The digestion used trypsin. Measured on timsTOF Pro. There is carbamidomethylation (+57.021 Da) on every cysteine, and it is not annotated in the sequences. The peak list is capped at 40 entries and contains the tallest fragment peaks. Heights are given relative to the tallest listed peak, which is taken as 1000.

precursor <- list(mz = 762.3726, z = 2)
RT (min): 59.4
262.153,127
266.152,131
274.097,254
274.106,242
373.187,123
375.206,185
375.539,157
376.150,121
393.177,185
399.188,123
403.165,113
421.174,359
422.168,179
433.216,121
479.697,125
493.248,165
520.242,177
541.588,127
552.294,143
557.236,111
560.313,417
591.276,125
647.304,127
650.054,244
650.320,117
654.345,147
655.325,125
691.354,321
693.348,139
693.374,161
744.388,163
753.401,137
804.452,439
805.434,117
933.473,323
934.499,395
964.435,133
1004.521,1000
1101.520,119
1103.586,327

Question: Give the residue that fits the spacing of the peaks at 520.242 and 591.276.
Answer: The residue matching the gap of 71.034 is alanine (A), residue mass 71.037.

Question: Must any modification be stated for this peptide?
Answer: No.

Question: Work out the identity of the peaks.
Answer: 262.15 is y2, 560.31 is y5, 691.35 is y6, 804.45 is y7, 933.47 is y8, 1004.52 is y9, 1103.59 is y10, 552.29 is y10^2, 654.35 is y12^2, 274.11 is b3, 421.17 is b4, 520.24 is b5, 591.28 is b6, 964.44 is b9, 403.17 is b4-18, 393.18 is a4

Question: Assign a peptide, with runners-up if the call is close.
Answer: SEGFVAELMNAISR (good)

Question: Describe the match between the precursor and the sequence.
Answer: Error -9.4 ppm vs. calculated m/z 762.3798.

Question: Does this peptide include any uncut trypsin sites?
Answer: None present.

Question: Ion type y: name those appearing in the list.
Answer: y2, y5, y6, y7, y8, y9, y10 and y12.